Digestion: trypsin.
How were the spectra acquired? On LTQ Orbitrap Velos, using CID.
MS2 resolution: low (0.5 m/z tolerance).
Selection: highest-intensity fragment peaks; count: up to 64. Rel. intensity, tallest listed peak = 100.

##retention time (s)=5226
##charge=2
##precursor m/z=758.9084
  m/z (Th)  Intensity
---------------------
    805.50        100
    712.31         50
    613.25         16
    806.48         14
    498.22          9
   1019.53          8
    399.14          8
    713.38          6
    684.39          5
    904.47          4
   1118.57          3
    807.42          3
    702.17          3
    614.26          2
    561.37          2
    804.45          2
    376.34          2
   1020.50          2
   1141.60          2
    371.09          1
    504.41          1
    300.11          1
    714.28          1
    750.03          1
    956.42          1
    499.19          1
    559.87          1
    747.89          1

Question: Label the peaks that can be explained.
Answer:
- 376.34: y1
- 504.41: y3
- 561.37: y4
- 805.50: y6
- 904.47: y7
- 1019.53: y8
- 1118.57: y9
- 300.11: b2
- 399.14: b3
- 498.22: b4
- 613.25: b5
- 712.31: b6
- 956.42: b8
- 1141.60: b11
- 684.39: a6
- 499.19: b4 iso1
- 614.26: b5 iso1
- 713.38: b6 iso1
- 806.48: y6 iso1
- 1020.50: y8 iso1

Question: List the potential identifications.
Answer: C(+125.05)AVVDVPFGGAK(+229.16)
How sure: 0.99

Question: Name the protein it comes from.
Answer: Glutamate dehydrogenase 1, mitochondrial (Glud1, P26443), residues 172 to 183.

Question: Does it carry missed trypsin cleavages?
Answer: The peptide contains none.